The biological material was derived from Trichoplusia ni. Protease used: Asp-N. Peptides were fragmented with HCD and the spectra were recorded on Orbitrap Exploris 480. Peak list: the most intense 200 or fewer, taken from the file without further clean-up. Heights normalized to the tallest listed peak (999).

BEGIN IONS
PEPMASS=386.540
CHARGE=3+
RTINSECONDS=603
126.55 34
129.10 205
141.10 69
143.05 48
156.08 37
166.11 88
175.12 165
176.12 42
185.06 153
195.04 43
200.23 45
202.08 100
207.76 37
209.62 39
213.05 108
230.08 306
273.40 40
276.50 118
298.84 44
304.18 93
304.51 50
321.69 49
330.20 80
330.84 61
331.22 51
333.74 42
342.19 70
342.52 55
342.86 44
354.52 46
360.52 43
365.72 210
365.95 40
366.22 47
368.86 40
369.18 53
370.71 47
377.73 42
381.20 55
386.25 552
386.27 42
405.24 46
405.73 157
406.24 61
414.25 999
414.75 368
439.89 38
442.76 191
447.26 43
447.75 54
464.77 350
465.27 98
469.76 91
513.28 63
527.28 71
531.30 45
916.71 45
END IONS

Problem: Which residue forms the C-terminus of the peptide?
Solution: Arginine, symbol R.

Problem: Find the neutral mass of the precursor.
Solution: First m/z − 1.00728, then × 3: 1156.598 Da.

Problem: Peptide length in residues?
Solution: It contains 10 residues.

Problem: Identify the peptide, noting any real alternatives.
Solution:
1) DNTPAKAERR, probability 0.99

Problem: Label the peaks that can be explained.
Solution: 175.12 = y1+ | 331.22 = y2+ | 166.11 = y2++ | 531.30 = y4+ | 330.20 = y5++ | 365.72 = y6++ | 414.25 = y7++ | 276.50 = y7+++ | 464.77 = y8++ | 230.08 = b2+ | 321.69 = y5-NH3++ | 405.24 = y7-H2O++ | 405.73 = y7-NH3++ | 513.28 = y9-NH3++ | 213.05 = b2-NH3+ | 202.08 = a2+ | 176.12 = y1+ M+1 | 366.22 = y6++ M+1 | 406.24 = y7-NH3++ M+1 | 414.75 = y7++ M+1 | 465.27 = y8++ M+1